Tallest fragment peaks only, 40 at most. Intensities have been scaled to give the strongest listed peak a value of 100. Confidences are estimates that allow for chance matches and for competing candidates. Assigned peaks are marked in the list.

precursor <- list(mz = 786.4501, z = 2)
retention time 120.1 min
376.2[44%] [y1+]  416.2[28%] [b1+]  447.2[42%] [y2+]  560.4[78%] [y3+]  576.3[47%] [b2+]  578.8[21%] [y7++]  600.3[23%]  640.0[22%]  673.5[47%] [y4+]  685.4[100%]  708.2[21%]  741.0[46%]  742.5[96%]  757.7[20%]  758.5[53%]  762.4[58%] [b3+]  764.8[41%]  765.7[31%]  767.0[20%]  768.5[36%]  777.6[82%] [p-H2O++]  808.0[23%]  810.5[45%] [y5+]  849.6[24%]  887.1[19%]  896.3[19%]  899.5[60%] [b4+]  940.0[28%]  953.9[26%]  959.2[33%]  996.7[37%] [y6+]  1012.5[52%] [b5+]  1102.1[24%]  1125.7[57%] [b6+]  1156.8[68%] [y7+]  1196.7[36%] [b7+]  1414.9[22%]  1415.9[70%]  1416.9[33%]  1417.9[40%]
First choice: [+229.1629]-WC[+57.0215]WHLLAK[+229.1629]
Assignment confidence: 0.99
Formula: C70[13C]8H116N16[15N]2O14S; Intensity explained: 48%; Precursor neutral mass: 1570.886 Da; Order taken from the database: none

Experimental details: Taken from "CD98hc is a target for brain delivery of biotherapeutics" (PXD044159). The analysed material came from Homo sapiens. The study engineers an Fc-based transport vehicle binding CD98hc (SLC3A2) to carry antibodies across the blood-brain barrier, and characterises its kinetics and biodistribution in knock-in mice and cynomolgus monkeys. These runs are TMT-multiplexed proteomics of isolated brain vessels (capillaries), likely used to profile membrane transporter targets such as CD98hc at the blood-brain barrier. The runs are two TMT sets, each split into 8 high-pH fractions. Peptides were produced with trypsin as the protease. Spectra were acquired by CID fragmentation; the instrument was Orbitrap Fusion. Fragment masses are of low resolution, good to about 0.5 m/z.